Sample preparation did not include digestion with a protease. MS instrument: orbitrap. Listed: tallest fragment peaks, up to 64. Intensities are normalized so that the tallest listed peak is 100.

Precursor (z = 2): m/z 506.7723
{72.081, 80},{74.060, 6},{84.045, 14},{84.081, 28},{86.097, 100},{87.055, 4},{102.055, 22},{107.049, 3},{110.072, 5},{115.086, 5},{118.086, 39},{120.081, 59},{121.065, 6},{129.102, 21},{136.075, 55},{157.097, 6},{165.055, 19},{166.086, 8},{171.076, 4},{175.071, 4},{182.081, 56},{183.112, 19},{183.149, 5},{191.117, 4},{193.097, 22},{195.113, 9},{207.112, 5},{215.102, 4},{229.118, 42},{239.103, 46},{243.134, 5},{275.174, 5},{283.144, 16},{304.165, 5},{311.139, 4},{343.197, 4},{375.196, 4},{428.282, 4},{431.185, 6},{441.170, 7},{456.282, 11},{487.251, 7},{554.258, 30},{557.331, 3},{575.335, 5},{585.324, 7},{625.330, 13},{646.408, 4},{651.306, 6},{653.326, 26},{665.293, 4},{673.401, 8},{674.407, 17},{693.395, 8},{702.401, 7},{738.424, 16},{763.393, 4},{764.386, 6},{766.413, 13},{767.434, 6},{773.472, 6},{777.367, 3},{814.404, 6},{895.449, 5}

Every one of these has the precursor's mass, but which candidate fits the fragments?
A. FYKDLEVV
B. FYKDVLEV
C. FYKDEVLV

B. How many b and y ions does each candidate match? 5 for A, 7 for B and 5 for C.

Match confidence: 95%
Peak annotations: 72.081: imm V, 84.045: imm E-H2O, 84.081: imm K-NH3, 86.097: imm L/I, 102.055: imm E, 118.086: y1, 120.081: imm F, 136.075: imm Y, 215.102: int(DV), 229.118: y2-H2O, 243.134: int(LE), 283.144: a2, 311.139: b2, 343.197: y6-NH3²⁺, 375.196: b6-NH3²⁺, 456.282: int(KDVL), 554.258: b4, 625.330: a5, 653.326: b5, 702.401: y6, 766.413: b6, 895.449: b7